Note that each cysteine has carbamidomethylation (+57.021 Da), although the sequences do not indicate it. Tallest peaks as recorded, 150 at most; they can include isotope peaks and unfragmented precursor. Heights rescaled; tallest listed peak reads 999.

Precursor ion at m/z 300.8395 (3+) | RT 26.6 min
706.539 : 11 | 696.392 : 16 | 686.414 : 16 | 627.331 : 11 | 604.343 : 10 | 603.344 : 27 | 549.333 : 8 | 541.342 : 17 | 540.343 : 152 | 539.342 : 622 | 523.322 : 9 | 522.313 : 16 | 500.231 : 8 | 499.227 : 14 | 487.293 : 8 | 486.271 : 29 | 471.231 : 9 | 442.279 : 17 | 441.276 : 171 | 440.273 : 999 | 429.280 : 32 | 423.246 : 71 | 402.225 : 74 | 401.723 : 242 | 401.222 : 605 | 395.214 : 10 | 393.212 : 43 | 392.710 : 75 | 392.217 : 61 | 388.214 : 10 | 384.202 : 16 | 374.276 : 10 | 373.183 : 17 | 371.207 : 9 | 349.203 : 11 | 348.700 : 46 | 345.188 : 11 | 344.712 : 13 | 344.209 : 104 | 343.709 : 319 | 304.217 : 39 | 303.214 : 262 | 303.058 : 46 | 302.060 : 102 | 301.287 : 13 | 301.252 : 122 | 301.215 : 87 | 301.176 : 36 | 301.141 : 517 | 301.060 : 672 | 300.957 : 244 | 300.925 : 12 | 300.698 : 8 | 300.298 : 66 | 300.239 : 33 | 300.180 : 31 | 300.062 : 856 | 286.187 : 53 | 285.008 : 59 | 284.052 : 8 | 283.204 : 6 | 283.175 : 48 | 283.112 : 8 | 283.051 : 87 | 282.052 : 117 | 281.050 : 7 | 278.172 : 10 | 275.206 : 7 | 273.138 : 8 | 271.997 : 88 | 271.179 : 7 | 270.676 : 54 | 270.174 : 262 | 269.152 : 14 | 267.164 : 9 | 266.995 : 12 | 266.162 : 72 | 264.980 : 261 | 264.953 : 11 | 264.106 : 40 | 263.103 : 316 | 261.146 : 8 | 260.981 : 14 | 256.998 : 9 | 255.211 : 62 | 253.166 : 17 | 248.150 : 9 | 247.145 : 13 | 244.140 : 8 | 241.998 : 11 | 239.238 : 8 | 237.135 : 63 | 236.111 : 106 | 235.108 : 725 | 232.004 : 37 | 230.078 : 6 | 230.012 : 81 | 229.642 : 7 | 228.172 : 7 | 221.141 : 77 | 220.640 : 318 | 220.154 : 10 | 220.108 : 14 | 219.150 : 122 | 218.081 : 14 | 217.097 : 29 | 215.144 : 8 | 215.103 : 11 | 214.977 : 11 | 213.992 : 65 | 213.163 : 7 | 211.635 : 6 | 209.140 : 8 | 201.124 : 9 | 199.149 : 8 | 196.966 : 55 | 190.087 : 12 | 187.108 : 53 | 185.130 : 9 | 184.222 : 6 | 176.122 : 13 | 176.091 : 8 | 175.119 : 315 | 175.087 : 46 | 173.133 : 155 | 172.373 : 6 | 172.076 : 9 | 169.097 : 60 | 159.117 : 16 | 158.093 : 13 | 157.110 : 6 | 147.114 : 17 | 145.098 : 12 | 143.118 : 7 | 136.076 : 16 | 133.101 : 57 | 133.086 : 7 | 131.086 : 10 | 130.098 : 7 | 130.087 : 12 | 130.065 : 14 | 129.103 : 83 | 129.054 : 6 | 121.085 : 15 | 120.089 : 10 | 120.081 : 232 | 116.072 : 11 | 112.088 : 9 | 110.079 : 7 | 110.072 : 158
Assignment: VDFVHKR (prob. 99%)
Modified residues: none
Monoisotopic mass: 899.4977 Da
Bond coverage: 6 of 6
Organism: Homo sapiens
Labelled peaks: 440.273: y3, 235.108: DF-CO internal, 539.342: y4, 401.222: y6^2, 343.709: y5^2, 220.640: y3^2, 263.103: DF internal, 175.119: y1, 270.174: y4^2, 303.214: y2, 401.723: y6^2 isotope, 120.081: Imm-F, 441.276: y3 isotope, 110.072: Imm-H, 540.343: y4 isotope, 219.150: FV-CO internal, 236.111: DF-CO internal isotope, 344.209: y5^2 isotope, 221.141: y3^2 isotope, 392.710: y6-NH3^2, 402.225: y6^2 2nd isotope, 266.162: HK internal, 423.246: y3-NH3, 237.135: VH internal, 392.217: y6-H2O^2, 270.676: y4^2 isotope, 187.108: a2, 286.187: y2-NH3, 393.212: y6-NH3^2 isotope, 264.106: DF internal isotope, 304.217: y2 isotope, 442.279: y3 2nd isotope, 541.342: y4 2nd isotope, 522.313: y4-NH3, 384.202: FVH internal, 686.414: y5, 121.085: Imm-F isotope, 499.227: DFVH internal, 176.122: y1 isotope, 344.712: y5^2 2nd isotope, 158.093: y1-NH3, 247.145: FV internal, 215.103: b2, 220.154: FV-CO internal isotope, 112.088: Imm-R-NH3, 267.164: HK internal isotope, 500.231: DFVH internal isotope, 209.140: VH-CO internal, 271.179: y4^2 2nd isotope, 157.110: y1-H2O

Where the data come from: The sample analysed here came from Homo sapiens. The enzyme used for digestion was trypsin. For these spectra the fragmentation method was HCD.